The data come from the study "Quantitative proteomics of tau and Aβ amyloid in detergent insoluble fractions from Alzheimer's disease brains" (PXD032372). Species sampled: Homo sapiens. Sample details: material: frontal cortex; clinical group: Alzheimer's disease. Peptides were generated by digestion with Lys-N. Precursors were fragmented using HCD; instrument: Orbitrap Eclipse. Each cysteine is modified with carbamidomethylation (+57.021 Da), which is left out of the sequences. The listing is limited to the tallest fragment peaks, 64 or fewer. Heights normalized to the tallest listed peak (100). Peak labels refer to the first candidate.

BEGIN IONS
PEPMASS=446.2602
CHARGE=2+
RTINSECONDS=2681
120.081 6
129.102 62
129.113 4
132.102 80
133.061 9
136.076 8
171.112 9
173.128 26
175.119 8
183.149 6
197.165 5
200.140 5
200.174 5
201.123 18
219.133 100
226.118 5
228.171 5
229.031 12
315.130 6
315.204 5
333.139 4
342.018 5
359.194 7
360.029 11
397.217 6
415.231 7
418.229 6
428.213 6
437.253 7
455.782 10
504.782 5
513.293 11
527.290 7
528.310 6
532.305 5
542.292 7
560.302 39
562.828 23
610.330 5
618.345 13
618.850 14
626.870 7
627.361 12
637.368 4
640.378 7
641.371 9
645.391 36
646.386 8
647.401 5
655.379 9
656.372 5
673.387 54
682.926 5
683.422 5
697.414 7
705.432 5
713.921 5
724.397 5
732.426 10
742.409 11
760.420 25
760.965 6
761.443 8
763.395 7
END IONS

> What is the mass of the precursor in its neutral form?
Multiplying (m/z − 1.00728) by 2 gives a neutral mass of 890.506 Da.

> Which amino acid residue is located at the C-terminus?
L/I (leucine or isoleucine).

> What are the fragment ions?
y1 132.102; GL internal 171.112; a2 200.174; y2-H2O 201.123; y2 219.133; b2 228.171; b3 315.204; SSTG internal 333.139; STGL internal 359.194; precursor-H2O++ 437.253; a6 532.305; b6-H2O 542.292; b6 560.302; a7 645.391; b7-H2O 655.379; b7 673.387; a8 732.426; b8-H2O 742.409; b8 760.420

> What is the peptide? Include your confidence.
KVSSTGLSL (secure)

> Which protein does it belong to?
Alpha-internexin (INA, Q16352), residues 438 to 446.

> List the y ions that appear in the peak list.
y1 and y2.